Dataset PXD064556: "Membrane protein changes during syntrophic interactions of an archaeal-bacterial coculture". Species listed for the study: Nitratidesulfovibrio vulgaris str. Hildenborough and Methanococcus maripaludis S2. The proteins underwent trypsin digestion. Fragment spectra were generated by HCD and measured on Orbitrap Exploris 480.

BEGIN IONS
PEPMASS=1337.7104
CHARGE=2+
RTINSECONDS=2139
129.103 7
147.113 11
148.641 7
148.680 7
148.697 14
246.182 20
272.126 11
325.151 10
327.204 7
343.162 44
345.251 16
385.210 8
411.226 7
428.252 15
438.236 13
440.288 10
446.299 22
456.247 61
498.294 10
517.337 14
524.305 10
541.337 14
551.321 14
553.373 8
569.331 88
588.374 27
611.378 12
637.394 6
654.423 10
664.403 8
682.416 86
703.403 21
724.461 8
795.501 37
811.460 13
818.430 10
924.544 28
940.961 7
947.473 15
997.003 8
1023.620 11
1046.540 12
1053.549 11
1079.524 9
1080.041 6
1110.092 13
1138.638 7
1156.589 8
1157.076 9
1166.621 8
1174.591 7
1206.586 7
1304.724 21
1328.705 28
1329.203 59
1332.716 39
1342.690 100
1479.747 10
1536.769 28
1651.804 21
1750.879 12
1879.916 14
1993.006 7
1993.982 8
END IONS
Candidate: EAAAILLIEVDGHPAQVEDDAATVVK
Match probability: 99%
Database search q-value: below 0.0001; From protein: Glycolate oxidase, subunit GlcD (glcD, Q726S9); Location: 273-298; Organism: Nitratidesulfovibrio vulgaris; Measured neutral mass: 2673.406 Da
Peak annotations: y1 147.113 | y2 246.182 | y3 345.251 | y4 446.299 | y5 517.337 | y6 588.374 | y7 703.403 | y8 818.430 | y9 947.473 | y10 1046.540 | y11 1174.591 | y13 1342.690 | y14 1479.747 | y15 1536.769 | y16 1651.804 | y17 1750.879 | y18 1879.916 | y19 1993.006 | y19++ 997.003 | y20++ 1053.549 | y21++ 1110.092 | y22++ 1166.621 | b3 272.126 | b4 343.162 | b5 456.247 | b6 569.331 | b7 682.416 | b8 795.501 | b9 924.544 | b10 1023.620 | b11 1138.638 | b13 1332.716 | y1-H2O 129.103 | y11-H2O 1156.589 | b4-H2O 325.151 | b5-H2O 438.236 | b6-H2O 551.321 | b7-H2O 664.403 | b23-NH3++ 1157.076 | a5 428.252 | a6 541.337 | a7 654.423 | a13 1304.724 | precursor-H2O++ 1328.705 | precursor-NH3++ 1329.203 | int(AAAI) 327.204